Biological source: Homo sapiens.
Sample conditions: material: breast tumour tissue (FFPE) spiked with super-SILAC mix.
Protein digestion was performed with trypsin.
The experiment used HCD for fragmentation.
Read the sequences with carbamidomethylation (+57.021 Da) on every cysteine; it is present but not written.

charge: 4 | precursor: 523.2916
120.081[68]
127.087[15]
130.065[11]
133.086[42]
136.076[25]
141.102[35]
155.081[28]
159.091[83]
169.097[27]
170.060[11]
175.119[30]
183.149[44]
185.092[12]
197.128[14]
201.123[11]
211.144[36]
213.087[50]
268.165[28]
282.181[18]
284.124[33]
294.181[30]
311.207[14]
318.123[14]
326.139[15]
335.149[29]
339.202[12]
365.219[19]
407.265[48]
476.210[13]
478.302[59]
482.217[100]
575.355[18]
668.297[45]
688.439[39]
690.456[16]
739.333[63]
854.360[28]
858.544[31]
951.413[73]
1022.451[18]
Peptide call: APPVLPLLGPLAPDAWFCR
Confidence: 99%
Modified residues: only the fixed ones | Precursor mass error: +9.1 ppm | Source protein: Polyunsaturated fatty acid lipoxygenase ALOX15B (ALOX15B, O15296) | Position in protein: 72-90 | Neutral mass: 2089.137 Da | Order taken from the database: A1-P2, P3-V4, L8-G9, P10-L11
Explained peaks: [(482.22, "y3"), (159.09, "imm W"), (951.41, "y7"), (120.08, "imm F"), (739.33, "y5"), (478.30, "b5"), (213.09, "int(PD)"), (407.27, "int(PPVL)"), (668.30, "y4"), (183.15, "int(LP-CO)"), (688.44, "b7"), (211.14, "int(LP)"), (141.10, "a2"), (284.12, "int(APD)"), (858.54, "b9"), (175.12, "y1"), (294.18, "int(PPV)"), (335.15, "y2"), (854.36, "y6"), (155.08, "int(GP)"), (268.17, "int(LGP)"), (169.10, "b2"), (365.22, "b4"), (575.36, "b6"), (1022.45, "y8"), (282.18, "int(PLA)"), (326.14, "y4-NH3²⁺"), (127.09, "int(GP-CO)"), (318.12, "y2-NH3"), (197.13, "int(PV)"), (476.21, "y7²⁺"), (185.09, "int(PD-CO)"), (339.20, "int(GPLA)")]